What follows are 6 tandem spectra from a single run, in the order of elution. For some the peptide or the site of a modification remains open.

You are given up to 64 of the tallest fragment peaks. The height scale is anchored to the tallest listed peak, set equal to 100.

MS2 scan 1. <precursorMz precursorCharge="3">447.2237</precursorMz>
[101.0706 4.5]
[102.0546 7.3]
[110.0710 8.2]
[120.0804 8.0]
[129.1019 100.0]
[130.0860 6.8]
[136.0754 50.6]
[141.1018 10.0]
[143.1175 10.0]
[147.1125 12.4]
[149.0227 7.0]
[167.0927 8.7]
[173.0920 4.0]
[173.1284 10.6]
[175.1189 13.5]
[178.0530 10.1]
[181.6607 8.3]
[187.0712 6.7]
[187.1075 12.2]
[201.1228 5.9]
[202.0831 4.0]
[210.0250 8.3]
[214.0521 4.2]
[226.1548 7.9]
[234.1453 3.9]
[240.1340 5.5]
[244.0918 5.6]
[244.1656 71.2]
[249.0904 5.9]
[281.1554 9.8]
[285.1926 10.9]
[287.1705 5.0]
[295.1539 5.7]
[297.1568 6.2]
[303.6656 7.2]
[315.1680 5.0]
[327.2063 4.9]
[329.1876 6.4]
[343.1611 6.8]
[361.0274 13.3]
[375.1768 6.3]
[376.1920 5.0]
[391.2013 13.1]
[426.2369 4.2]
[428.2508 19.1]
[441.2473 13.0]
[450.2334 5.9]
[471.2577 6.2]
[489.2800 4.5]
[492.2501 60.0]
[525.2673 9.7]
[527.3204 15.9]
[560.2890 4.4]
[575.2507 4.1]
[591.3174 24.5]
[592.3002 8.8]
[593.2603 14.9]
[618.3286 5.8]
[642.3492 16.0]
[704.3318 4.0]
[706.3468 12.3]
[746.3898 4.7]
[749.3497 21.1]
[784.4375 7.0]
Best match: [+57.0215]-VKGEYDVTM[+15.9949]PK
Confidence: 40%
Close rivals: VKGE[+57.0215]YDVTM[+15.9949]PK (prob. 20%); VK[+57.0215]GEYDVTM[+15.9949]PK (prob. 10%); none of these (prob. 30%)
The peaks do not settle the modification site.
Observed mass: 1338.649 Da
Peak identities (top candidate):
129.1019 a_1
244.1656 y_2
492.2501 y_4
136.0754 imm. Y
591.3174 y_5
749.3497 b_6
428.2508 y_4-64
642.3492 y_6-64
527.3204 y_5-64
391.2013 y_3
147.1125 y_1
706.3468 y_6
285.1926 b_2
173.1284 internal VT-28
226.1548 y_2-18
102.0546 imm. E
130.0860 y_1-17
187.0712 internal GE
375.1768 b_6^2
297.1568 internal KGE-18
471.2577 b_4
249.0904 internal TM[+15.9949]
201.1228 internal VT
315.1680 internal KGE

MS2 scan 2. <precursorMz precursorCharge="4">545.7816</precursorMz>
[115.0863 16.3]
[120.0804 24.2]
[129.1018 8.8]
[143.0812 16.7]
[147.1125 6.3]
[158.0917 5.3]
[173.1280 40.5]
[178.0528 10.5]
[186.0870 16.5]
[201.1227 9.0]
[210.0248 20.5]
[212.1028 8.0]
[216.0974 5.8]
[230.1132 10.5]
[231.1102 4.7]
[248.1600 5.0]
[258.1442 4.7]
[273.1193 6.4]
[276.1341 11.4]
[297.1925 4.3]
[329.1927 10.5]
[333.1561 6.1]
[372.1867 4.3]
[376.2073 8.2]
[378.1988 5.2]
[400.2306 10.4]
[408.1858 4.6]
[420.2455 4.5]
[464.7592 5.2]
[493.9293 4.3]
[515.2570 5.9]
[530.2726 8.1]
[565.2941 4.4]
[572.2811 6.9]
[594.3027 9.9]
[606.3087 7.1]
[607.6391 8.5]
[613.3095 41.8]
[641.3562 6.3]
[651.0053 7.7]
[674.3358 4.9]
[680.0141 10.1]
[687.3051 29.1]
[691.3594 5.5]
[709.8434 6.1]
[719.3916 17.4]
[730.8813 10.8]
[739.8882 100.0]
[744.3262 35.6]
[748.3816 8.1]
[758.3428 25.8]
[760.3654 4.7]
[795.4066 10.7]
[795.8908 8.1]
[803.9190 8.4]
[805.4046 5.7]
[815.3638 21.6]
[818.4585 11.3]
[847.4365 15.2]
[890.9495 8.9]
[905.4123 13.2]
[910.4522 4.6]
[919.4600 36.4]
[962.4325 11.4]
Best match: AASLGSSQPSRPHVGE[+57.0215]AATATK
Confidence: 60%
Close rivals: AASLGSSQPSRPH[+57.0215]VGEAATATK (prob. 10%); none of these (prob. 30%)
The peaks do not settle the modification site.
Observed mass: 2179.097 Da
Peak identities (top candidate):
739.8882 y_14^2
613.3095 y_18^3
173.1280 internal SL-28
919.4600 y_18^2
143.0812 b_2
115.0863 a_2
847.4365 y_16^2
730.8813 y_14-18^2
795.4066 y_15-17^2
230.1132 b_3
680.0141 y_20^3
594.3027 y_17^3
201.1227 internal SL
890.9495 y_17^2
129.1018 y_1-18
803.9190 y_15^2
748.3816 y_7
212.1028 b_3-18
651.0053 y_19^3
147.1125 y_1
216.0974 internal SQ
805.4046 y_8
691.3594 y_13^2
248.1600 y_2
258.1442 internal SLG
910.4522 y_18-18^2
420.2455 y_4
565.2941 y_16^3

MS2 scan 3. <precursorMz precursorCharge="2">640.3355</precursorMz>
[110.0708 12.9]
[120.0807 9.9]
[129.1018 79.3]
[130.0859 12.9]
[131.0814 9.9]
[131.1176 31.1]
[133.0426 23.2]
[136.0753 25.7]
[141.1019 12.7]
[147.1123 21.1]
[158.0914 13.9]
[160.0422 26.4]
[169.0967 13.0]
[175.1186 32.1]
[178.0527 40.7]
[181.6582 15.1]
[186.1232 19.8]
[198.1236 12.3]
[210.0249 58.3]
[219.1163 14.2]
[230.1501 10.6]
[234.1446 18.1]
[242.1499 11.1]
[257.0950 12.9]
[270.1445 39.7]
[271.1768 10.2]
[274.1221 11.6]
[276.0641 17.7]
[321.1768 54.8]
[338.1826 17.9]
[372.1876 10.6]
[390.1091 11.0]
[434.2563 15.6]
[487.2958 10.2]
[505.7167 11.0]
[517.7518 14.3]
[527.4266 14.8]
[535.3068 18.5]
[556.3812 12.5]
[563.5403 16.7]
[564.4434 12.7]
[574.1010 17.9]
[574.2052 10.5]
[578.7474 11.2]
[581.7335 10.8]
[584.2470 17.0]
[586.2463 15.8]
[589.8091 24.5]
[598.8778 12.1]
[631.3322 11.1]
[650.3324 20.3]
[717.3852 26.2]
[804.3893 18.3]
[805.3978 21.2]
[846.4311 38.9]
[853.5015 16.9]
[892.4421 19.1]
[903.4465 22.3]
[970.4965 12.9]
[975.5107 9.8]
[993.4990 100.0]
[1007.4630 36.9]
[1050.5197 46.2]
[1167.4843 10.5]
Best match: TKFE[+57.0215]TEQALR
Confidence: 60%
Close rivals: TK[+57.0215]FETEQALR (prob. 10%); none of these (prob. 30%)
The peaks do not settle the modification site.
Observed mass: 1278.656 Da
Peak identities (top candidate):
1050.5197 y_8
175.1186 y_1
717.3852 y_6
589.8091 y_9^2
903.4465 y_7
158.0914 y_1-17
631.3322 precursor-18^2
230.1501 b_2
271.1768 y_2-17
487.2958 y_4
120.0807 imm. F

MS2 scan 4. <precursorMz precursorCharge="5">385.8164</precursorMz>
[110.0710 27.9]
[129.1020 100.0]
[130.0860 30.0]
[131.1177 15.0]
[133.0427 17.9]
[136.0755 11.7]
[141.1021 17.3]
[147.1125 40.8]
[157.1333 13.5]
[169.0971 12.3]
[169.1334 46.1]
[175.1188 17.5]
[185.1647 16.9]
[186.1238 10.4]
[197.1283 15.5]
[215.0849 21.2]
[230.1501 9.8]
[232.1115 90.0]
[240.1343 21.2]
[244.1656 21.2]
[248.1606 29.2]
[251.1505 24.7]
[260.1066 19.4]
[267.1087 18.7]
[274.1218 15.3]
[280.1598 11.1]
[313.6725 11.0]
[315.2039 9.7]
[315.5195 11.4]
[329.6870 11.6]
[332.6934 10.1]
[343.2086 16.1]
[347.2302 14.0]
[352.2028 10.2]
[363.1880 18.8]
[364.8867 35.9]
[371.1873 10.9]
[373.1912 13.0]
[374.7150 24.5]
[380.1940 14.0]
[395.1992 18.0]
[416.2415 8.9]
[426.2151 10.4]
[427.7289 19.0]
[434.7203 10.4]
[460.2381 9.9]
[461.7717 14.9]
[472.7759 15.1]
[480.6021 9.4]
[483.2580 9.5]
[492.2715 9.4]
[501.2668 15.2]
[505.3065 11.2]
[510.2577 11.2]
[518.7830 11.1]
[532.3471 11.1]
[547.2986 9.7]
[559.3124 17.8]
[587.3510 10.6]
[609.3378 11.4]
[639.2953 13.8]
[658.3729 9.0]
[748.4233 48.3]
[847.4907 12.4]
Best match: LC[+57.0215]VLHEKTPVSEK[+57.0215]VTK
Confidence: 65%
Close rivals: LC[+57.0215]VLHEKTPVSE[+57.0215]KVTK (prob. 10%); none of these (prob. 25%)
The peaks do not settle the modification site.
Observed mass: 1924.046 Da
Peak identities (top candidate):
129.1020 y_1-18
748.4233 y_6
147.1125 y_1
130.0860 y_1-17
248.1606 y_2
110.0710 imm. H
374.7150 y_6^2
133.0427 imm. C(cam)
274.1218 b_2
501.2668 internal VSEK[+57.0215]
472.7759 y_8^2
380.1940 internal LHE
347.2302 y_3
373.1912 b_3
847.4907 y_7
315.5195 y_8^3
532.3471 y_4
587.3510 y_10^2
230.1501 y_2-18
480.6021 y_12^3

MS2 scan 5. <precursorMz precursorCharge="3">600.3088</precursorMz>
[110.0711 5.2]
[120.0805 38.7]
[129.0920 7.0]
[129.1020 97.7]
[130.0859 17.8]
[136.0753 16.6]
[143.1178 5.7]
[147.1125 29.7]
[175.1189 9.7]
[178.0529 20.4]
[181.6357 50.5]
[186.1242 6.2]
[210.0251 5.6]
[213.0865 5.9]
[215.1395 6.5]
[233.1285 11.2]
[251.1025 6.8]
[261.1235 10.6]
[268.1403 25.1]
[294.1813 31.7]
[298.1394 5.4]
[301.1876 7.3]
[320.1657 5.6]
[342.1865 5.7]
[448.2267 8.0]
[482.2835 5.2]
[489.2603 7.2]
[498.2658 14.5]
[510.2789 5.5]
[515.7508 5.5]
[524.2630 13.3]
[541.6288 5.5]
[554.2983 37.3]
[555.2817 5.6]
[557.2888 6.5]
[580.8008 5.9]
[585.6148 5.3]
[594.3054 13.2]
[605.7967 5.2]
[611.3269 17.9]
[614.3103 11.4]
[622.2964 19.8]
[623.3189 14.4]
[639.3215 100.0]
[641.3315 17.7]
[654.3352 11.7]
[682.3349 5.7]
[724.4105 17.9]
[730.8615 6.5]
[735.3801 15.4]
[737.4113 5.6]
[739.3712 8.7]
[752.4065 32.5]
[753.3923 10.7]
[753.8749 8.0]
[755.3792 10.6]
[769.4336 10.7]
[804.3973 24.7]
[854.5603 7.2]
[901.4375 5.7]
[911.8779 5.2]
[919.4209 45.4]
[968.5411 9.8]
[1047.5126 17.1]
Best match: [+57.0215]-QRPAEIKDYSPYFK
Confidence: 50%
Close rivals: QRPAE[+57.0215]IKDYSPYFK (prob. 10%); none of these (prob. 40%)
The peaks do not settle the modification site.
Observed mass: 1797.905 Da
Peak identities (top candidate):
639.3215 b_5
129.1020 y_1-18
919.4209 y_7
120.0805 imm. F
554.2983 y_4
752.4065 b_6
294.1813 y_2
147.1125 y_1
804.3973 y_6
622.2964 b_5-17
611.3269 a_5
724.4105 a_6
130.0859 y_1-17
641.3315 y_5
1047.5126 y_8
136.0753 imm. Y
735.3801 b_6-17
498.2658 b_8^2
623.3189 b_10^2
524.2630 y_8^2
594.3054 precursor-18^3
614.3103 b_10-18^2
233.1285 internal PY-28
261.1235 internal PY
489.2603 b_8-18^2
251.1025 internal YS
580.8008 y_9^2
342.1865 b_2
320.1657 b_5^2
510.2789 b_4
515.7508 y_8-17^2
298.1394 internal PAE
482.2835 a_4

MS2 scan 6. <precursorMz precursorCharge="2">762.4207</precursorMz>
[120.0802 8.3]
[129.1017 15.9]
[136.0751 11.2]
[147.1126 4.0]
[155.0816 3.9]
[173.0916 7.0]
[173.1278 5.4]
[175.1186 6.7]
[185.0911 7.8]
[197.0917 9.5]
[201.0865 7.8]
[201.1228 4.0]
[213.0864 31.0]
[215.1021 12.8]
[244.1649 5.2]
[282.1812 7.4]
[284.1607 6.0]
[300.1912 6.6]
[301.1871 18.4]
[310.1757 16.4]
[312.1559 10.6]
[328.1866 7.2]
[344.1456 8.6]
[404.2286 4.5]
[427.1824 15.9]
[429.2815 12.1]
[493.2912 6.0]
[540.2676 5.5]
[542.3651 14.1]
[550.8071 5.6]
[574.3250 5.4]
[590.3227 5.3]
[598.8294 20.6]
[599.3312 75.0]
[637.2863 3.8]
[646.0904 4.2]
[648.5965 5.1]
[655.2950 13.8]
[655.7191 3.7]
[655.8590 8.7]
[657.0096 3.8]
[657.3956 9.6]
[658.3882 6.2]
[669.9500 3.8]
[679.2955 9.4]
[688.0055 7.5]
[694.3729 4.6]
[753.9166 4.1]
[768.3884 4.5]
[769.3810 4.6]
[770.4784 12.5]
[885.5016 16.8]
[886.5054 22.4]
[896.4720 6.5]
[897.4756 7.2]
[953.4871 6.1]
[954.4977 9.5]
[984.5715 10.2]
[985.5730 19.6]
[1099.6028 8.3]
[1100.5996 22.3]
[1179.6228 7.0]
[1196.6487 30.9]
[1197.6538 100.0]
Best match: [+27.9949]-VSLPDVDLDLKGPK
Confidence: 65%
Close rivals: VS[+27.9949]LPDVDLDLKGPK (prob. 20%)
The peaks do not settle the modification site.
Observed mass: 1522.827 Da
Peak identities (top candidate):
1196.6487 y_11
598.8294 y_11^2
301.1871 y_3
885.5016 y_8
310.1757 b_3-18
129.1017 y_1-18
427.1824 internal PDVD
542.3651 y_5
655.2950 internal PDVDLD
215.1021 b_2
770.4784 y_7
429.2815 y_4
312.1559 internal PDV
984.5715 y_9
657.3956 y_6
197.0917 b_2-18
344.1456 internal DLD
1099.6028 y_10
328.1866 b_3
1179.6228 y_11-17
300.1912 a_3
284.1607 y_3-17
540.2676 b_5
590.3227 y_11-17^2
244.1649 y_2
147.1126 y_1

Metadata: The biological material was derived from Mus musculus. Digestion: trypsin. MS instrument: Orbitrap Eclipse | fragmentation: HCD.